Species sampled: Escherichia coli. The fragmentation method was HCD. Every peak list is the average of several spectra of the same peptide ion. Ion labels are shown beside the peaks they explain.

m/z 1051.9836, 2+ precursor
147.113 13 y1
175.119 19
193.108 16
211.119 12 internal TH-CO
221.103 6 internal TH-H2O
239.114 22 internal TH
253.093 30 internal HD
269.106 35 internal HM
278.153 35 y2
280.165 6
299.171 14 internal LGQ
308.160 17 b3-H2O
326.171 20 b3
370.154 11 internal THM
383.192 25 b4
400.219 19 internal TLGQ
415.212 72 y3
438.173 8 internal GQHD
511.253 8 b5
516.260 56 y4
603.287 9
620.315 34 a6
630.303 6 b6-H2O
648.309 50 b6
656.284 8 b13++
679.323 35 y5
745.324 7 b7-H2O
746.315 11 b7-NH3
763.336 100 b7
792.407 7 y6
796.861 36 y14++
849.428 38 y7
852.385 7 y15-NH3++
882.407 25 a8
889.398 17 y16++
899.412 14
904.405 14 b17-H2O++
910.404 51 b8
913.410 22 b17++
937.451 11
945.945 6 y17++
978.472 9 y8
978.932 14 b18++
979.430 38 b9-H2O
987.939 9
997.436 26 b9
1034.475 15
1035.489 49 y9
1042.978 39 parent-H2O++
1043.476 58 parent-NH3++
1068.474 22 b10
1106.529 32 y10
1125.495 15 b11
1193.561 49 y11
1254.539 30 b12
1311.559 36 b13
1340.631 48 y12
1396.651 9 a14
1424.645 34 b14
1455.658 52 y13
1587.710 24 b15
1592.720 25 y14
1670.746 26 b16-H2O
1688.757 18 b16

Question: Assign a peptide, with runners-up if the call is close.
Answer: Q[Gln->pyro-Glu]TLGQHDFSAGEGLYTHMK
ID confidence: confident, 99%
Lower-ranked matches: nothing close